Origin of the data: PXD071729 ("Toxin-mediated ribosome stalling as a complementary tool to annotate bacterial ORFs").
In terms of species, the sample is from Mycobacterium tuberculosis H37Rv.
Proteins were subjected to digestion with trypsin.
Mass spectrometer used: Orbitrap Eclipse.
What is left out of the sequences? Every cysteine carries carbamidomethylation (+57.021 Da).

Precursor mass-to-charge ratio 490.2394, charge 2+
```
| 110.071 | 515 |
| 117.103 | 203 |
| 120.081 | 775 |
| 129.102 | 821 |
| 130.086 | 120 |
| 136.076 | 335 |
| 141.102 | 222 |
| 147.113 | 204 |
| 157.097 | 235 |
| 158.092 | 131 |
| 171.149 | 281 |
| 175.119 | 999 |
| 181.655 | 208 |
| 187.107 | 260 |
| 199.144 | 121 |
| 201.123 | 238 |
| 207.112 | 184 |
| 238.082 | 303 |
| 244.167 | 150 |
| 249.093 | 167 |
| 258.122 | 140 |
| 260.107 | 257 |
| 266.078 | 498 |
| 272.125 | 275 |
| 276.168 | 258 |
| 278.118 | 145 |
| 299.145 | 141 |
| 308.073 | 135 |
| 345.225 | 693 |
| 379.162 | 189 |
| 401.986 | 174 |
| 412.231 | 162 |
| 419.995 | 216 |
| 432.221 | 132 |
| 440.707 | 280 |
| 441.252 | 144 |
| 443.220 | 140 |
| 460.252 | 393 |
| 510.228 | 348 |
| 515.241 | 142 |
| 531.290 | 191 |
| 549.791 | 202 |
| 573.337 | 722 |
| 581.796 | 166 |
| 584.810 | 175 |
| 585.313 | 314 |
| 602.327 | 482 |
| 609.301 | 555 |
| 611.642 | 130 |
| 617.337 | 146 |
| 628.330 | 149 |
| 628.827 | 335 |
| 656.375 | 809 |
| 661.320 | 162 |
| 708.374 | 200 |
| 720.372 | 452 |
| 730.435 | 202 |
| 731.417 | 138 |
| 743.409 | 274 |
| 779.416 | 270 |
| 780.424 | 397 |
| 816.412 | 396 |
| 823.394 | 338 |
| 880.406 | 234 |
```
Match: VCM(ox)IDGLR [almost certain]
Mods: oxidation on M3
Theoretical neutral mass: 978.4627 Da
Cleavages seen: 6 of 7
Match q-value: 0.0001
Protein: cAMP/cGMP dual specificity phosphodiesterase Rv0805 (Rv0805, P9WP65)
Species: Mycobacterium tuberculosis
Measured neutral mass: 978.464 Da
Ion assignments: 175.119 [y1]; 345.225 [y3]; 460.252 [y4]; 573.337 [y5]; 720.372 [y6]; 880.406 [y7]; 440.707 [y7++]; 260.107 [b2]; 158.092 [y1-NH3]; 656.375 [y6-CH4SO]